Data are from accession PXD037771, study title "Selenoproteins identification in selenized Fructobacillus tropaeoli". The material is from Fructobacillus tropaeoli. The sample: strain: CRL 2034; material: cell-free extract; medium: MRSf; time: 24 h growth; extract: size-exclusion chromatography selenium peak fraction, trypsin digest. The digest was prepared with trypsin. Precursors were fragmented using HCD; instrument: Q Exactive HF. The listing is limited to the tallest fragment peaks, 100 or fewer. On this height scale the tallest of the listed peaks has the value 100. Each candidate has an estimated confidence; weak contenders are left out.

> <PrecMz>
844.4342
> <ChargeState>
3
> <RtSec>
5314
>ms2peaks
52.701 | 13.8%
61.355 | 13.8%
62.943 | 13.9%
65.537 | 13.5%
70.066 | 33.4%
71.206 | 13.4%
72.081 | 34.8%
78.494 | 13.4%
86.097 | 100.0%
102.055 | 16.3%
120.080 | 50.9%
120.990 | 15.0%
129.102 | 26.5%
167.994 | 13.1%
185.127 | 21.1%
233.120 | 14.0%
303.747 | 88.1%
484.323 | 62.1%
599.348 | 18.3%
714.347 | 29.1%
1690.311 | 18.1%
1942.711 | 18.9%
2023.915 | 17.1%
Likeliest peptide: no reliable match